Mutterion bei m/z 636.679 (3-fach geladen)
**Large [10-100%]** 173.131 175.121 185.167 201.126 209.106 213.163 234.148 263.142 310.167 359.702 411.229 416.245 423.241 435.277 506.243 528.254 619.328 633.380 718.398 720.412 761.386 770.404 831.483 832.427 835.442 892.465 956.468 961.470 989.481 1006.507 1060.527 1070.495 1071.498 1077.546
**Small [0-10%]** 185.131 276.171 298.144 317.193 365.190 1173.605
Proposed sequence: HAPEAIVLANGDSPIFTR [secure, 99%]
PTMs: none
Theoretical neutral mass: 1906.9901 Da
Bonds covered: 13 of 17
Measured neutral mass: 1907.015 Da
Assigned peaks: b7 = 718.398, b6 = 619.328, y9 = 1006.507, y6 = 720.412, b7²⁺ = 359.702, y8 = 892.465, y5 = 633.380, y10-NH3 = 1060.527, b5 = 506.243, int(IV) = 213.163, y10 = 1077.546, b2 = 209.106, int(IV-CO) = 185.167, b8 = 831.483, y7 = 835.442, y9-NH3 = 989.481, y3 = 423.241, b6²⁺ = 310.167, b8²⁺ = 416.245, y1 = 175.121, int(PEAI) = 411.229, int(APE) = 298.144, y5²⁺ = 317.193, y2 = 276.171, int(AI) = 185.131, y11-NH3 = 1173.605

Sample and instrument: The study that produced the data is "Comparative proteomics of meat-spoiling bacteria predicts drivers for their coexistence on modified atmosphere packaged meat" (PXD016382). Sample details: material: bacterial cells; medium: meat simulation medium; time: exponential growth phase. The peptides result from digestion with trypsin. For these measurements the instrument was Q Exactive HF-X and fragmentation was done by HCD.